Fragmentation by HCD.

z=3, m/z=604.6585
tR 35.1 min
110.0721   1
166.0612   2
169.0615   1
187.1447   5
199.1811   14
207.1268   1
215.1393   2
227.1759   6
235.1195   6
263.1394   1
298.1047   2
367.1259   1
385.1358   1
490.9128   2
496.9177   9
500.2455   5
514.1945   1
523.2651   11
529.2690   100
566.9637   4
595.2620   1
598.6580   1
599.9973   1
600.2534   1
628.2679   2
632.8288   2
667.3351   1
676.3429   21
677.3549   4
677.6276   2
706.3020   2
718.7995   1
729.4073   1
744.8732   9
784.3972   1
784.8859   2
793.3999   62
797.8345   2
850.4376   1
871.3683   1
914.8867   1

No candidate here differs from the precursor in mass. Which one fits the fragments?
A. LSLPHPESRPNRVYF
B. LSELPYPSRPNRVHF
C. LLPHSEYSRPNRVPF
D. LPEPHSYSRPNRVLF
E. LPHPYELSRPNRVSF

The answer is LLPHSEYSRPNRVPF, option C.

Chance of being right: 0.99
Fragment assignments: 110.0721 immonium H, 199.1811 a(2)+, 207.1268 int. PH-CO, 227.1759 b(2)+, 235.1195 int. PH, 263.1394 y(2)+, 496.9177 y(12)+++, 529.2690 y(13)+++, 566.9637 y(14)+++, 598.6580 precursor-H2O+++, 632.8288 y(10)++, 667.3351 y(11)-H2O++, 676.3429 y(11)++, 729.4073 y(6)+, 744.8732 y(12)++, 784.3972 y(13)-H2O++, 784.8859 y(13)-NH3++, 793.3999 y(13)++